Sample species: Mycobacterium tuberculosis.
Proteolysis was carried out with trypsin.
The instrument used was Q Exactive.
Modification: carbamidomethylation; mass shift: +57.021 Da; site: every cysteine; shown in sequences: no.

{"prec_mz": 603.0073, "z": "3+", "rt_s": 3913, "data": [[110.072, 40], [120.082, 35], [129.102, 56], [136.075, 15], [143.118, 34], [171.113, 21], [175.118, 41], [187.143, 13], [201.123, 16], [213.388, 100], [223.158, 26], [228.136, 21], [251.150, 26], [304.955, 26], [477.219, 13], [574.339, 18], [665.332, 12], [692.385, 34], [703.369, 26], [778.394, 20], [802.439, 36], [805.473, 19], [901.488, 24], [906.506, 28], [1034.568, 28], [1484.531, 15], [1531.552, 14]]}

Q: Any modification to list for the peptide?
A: No, nothing to report.

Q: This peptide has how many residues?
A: A total of 16 residues.

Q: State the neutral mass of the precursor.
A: Result 1806.000 Da; calc: (m/z − 1.00728) × 3.

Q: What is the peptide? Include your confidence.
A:
#1 HLIDDALKVVEQASLR (0.99)

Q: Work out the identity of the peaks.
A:
ion	m/z
immonium H	110.072
y1	175.118
a2	223.158
b2	251.150
y5	574.339
b6	665.332
y6	703.369
b7	778.394
y7	802.439
b8	906.506